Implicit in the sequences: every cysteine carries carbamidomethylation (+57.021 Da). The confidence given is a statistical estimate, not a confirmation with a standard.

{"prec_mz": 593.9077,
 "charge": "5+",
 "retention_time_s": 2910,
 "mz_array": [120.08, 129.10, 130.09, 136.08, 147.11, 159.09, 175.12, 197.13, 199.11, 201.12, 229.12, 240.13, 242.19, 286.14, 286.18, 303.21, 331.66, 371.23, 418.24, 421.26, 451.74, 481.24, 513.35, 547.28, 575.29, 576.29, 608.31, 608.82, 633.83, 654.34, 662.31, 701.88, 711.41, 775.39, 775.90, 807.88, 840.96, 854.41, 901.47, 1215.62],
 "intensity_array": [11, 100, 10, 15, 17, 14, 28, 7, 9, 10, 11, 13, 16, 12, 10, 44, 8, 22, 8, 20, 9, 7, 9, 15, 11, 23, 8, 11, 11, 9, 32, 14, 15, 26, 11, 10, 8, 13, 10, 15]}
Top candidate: LKEPGEKTGWLINM(ox)HPTEILDEDKR
ID confidence: 0.90
Chemical formula: C130H209N35O42S; Monoisotopic mass: 2964.5015 Da; Explained intensity: 48%; Protein's organism: Homo sapiens; Measured neutral mass: 2964.502 Da
Annotation: 159.09 W immonium, 175.12 y1, 199.11 internal-PT, 201.12 internal-LD-CO, 229.12 internal-LD, 242.19 b2, 303.21 y2, 331.66 y5^2, 371.23 b3, 418.24 y3, 547.28 y4, 576.29 y14^3, 608.31 y10^2, 608.82 y10^2+i, 654.34 b6, 662.31 y5, 775.39 y6, 1215.62 y10

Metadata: The sample was prepared from Homo sapiens. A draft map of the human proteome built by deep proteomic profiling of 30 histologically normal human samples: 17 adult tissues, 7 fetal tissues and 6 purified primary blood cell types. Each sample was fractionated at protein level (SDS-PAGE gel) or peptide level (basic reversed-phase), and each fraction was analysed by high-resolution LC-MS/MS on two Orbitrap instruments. Experimental condition: clinical group: histologically normal; time: fetal; material: ovary; extract: basic reversed-phase peptide fractionation; method: basic reversed-phase fractionation, LTQ Orbitrap Elite; fraction: 18. Digested with trypsin. Fragmentation was carried out by HCD.